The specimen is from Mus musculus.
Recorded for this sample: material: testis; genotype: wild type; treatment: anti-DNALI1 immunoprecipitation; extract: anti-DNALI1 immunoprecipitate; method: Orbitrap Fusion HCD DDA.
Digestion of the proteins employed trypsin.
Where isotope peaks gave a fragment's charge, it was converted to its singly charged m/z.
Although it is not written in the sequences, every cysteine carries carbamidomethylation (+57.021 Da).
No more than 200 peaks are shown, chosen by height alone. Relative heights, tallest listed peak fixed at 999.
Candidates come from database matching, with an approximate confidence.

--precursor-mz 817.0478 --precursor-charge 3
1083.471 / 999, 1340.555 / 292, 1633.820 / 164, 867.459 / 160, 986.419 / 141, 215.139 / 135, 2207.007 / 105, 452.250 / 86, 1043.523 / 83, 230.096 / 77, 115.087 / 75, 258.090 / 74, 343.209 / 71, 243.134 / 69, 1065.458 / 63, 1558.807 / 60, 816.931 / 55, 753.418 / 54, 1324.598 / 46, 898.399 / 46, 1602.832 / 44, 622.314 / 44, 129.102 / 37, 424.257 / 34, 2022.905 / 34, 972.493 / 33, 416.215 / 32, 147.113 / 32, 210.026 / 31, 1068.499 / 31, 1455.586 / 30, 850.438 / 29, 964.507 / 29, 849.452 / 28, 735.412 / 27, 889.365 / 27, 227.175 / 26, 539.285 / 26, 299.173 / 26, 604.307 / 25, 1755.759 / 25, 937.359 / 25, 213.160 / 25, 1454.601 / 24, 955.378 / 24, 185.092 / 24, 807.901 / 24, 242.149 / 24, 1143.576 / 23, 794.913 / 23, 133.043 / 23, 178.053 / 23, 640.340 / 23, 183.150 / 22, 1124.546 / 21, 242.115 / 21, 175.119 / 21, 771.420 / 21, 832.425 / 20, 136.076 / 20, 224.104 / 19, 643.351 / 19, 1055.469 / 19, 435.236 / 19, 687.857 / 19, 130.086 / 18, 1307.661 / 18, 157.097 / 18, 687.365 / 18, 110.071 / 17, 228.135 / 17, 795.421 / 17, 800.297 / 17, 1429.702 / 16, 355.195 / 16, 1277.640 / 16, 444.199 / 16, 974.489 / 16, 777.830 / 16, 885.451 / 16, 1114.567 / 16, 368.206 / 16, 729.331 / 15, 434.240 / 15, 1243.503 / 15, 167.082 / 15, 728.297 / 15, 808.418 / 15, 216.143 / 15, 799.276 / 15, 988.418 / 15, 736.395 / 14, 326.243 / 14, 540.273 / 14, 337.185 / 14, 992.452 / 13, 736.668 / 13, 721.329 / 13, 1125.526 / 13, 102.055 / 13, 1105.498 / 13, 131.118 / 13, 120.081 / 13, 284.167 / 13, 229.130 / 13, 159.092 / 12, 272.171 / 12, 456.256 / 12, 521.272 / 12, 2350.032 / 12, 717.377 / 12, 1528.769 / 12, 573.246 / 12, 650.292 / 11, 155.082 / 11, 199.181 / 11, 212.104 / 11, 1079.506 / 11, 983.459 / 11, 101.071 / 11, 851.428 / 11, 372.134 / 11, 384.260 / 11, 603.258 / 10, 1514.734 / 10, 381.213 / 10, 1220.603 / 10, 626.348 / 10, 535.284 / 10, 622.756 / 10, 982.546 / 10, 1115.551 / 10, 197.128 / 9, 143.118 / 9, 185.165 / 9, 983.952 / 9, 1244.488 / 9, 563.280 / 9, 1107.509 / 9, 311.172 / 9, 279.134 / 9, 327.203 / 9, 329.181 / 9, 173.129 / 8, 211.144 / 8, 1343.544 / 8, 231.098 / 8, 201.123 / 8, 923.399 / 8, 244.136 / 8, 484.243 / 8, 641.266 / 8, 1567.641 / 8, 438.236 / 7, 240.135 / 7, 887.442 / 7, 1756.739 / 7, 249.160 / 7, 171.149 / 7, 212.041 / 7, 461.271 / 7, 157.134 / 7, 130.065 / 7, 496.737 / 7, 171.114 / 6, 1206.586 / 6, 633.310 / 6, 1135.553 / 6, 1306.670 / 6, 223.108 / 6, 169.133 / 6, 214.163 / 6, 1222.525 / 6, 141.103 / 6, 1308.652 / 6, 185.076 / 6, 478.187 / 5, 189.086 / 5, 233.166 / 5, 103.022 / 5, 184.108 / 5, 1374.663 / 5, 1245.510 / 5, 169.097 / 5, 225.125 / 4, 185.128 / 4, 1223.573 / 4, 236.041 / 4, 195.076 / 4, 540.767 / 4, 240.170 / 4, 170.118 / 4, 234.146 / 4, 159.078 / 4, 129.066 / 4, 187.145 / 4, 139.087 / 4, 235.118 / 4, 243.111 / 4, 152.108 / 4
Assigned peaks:
y1 +K 147.113
y3 +CH 444.199
y4 +E 573.246
y5 +K[Formyl] 729.331
y6 +C 889.365
y7 +P 986.419
y8 +P 1083.471
y9 +C 1243.503
y10 +P 1340.555
y11 +N 1454.601
y14 +STI 1755.759
y16^2 +PI 983.459
y17 +G 2022.905
y18^2 +S 1055.469
y19 +P 2207.007
b2 +LE 243.134
b5 +PSG 484.243
y1-18 129.102
y1-17 130.086
y8-18 1065.458
b2-18 225.125
b6-18 563.280
a2 215.139
internal GP 155.082
internal PS-28 157.097
internal PS-18 167.082
internal IS-28 173.129
internal PI-28 183.150
internal NP-28 184.108
internal PS 185.092
internal ST 189.086
internal IS 201.123
internal PI 211.144
internal NP 212.104
internal PSG-18 224.104
internal IN 228.135
internal PC-28 230.096
internal PSG 242.115
internal PC 258.090
internal TIN-18 311.172
internal TIN 329.181
internal SGPI 355.195
internal NPC 372.134
internal STIN 416.215
internal PSGPI 452.250
internal PSGPIS 539.285
internal PISTIN 626.348
imm(E) 102.055
imm(H) 110.071
imm(C(cam)) 133.043
a2 iso1 216.143
internal PC-28 iso1 231.098
b2 iso1 244.136
Leading candidate: LEPSGPISTINPCPPCK[Formyl]ECHK
Confidence: 90%
Formula: C103H165N29O34S3
Theoretical neutral mass: 2448.1236 Da
Share of listed intensity explained: 51%
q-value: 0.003